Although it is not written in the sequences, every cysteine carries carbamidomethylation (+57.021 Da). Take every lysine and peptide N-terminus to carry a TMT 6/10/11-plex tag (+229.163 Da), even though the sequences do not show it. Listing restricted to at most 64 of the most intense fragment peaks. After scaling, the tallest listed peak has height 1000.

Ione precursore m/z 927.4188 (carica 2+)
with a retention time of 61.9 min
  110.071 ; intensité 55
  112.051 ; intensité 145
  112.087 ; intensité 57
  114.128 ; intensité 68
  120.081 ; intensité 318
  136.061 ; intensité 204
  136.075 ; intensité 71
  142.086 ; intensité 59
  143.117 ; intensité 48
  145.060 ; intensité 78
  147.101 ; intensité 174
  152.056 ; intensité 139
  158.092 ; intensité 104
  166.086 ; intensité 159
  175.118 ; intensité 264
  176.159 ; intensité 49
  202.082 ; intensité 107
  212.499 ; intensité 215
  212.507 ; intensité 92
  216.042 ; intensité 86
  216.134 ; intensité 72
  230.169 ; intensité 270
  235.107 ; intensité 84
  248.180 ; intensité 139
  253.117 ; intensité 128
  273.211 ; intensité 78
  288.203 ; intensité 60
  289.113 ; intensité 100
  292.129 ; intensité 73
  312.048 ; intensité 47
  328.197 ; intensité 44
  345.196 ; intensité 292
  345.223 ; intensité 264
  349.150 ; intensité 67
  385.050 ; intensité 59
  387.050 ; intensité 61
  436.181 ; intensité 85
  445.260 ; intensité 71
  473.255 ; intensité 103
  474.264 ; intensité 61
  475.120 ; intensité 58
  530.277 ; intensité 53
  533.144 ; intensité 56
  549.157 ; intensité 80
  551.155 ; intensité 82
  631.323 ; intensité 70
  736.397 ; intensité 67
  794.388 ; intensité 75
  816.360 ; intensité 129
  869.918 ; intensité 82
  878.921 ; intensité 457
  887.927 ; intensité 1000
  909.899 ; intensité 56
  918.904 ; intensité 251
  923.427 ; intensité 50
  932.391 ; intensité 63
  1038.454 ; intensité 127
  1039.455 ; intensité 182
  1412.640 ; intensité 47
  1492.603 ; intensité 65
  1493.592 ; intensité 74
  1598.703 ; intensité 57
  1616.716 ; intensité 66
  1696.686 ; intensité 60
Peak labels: R-NH3 immonium at 112.087, Y immonium at 136.075, y1-NH3 at 158.092, y1 at 175.118, Y(ph) immonium at 216.042, whole tag at 230.169, y2 at 288.203, y3-NH3 at 328.197, b1 at 345.196, y3 at 345.223, a2 at 445.260, b2 at 473.255, y4 at 474.264, b3 at 530.277, b4 at 631.323, b5 at 794.388, y6 at 816.360, precursor-NH3(2+) at 918.904, b6 at 923.427, b7 at 1038.454, y12-NH3 at 1492.603
Proposed peptide: DQGTYEDY[Phospho]VEGLR
ID confidence: 90%
Modifications: phosphorylation on Y8 | Elemental formula: C74[13C]4H118N18[15N]O31P | Bonds covered: 11 of 12 | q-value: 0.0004

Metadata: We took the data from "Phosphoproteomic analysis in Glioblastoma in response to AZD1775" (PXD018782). The sample derives from Homo sapiens. Sample details: strain: patient-derived xenograft line GBM12; material: glioblastoma xenograft tumour tissue; health: glioblastoma; method: TMT5plex labelling. The protein sample was treated with trypsin for digestion. Dissociation method: HCD.